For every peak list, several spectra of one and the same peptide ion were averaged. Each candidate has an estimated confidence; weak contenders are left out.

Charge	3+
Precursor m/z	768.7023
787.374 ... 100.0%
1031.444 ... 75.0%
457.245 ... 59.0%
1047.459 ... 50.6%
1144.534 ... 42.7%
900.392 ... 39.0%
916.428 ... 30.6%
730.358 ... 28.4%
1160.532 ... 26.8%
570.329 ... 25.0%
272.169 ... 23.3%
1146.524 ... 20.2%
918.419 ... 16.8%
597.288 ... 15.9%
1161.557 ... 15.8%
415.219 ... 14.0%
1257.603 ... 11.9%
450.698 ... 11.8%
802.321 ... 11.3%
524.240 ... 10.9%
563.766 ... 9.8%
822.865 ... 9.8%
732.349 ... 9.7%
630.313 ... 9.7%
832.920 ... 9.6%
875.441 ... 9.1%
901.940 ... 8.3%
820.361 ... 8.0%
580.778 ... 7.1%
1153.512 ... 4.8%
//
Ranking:
1. VEASDLGNNFLLDEGC(+57.02)LGQPR [secure, 99%]
Order not fixed by the main ion series: V1-D5, L6-N9, G18-Q19, P20-R21
Interpreted peaks: 787.374 (y7), 1031.444 (y9), 457.245 (y4), 1047.459 (b10), 1144.534 (y10), 900.392 (b9), 916.428 (y8), 730.358 (y6), 1160.532 (b11), 570.329 (y5), 272.169 (y2), 1257.603 (y11), 563.766 (y10-18^2), 901.940 (y16^2)

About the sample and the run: The sample analysed here came from Zea mays. Frag. method: CID.